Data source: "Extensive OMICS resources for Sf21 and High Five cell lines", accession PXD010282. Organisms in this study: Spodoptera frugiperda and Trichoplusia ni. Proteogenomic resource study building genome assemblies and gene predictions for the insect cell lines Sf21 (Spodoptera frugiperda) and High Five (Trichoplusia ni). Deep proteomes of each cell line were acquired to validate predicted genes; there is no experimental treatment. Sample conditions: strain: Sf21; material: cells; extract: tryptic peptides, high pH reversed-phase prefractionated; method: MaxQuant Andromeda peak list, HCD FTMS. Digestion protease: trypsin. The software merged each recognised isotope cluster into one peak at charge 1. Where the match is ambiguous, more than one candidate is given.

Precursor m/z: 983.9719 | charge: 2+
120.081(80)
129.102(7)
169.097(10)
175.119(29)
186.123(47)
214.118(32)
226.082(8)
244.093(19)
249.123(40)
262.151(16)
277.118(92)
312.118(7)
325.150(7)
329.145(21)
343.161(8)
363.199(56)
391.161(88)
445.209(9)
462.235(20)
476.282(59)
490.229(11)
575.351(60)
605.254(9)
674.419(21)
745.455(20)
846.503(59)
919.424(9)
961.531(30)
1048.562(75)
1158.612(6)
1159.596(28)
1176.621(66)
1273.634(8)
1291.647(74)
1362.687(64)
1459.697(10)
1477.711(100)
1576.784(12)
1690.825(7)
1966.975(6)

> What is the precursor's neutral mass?
By the relation M = (m/z − 1.00728) × 2, M is 1965.929 Da.

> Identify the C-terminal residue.
R, arginine.

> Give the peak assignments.
120.081 (Imm-F); 175.119 (y1); 186.123 (int(NV-CO)); 214.118 (int(NV)); 226.082 (int(EN-H2O)); 244.093 (int(EN)); 249.123 (a2); 262.151 (y2); 277.118 (b2); 325.150 (int(ENV-H2O)); 329.145 (int(NVD)); 343.161 (int(ENV)); 363.199 (y3); 391.161 (b3); 462.235 (a4); 476.282 (y4); 490.229 (b4); 575.351 (y5); 605.254 (b5); 674.419 (y6); 745.455 (y7); 846.503 (y8); 961.531 (y9); 1048.562 (y10); 1158.612 (y11-H2O); 1159.596 (y11-NH3); 1176.621 (y11); 1273.634 (y12-H2O); 1291.647 (y12); 1362.687 (y13); 1459.697 (y14-H2O); 1477.711 (y14); 1576.784 (y15); 1690.825 (y16)

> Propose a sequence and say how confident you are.
FENVDADQSDTAVVITSR
Confidence: high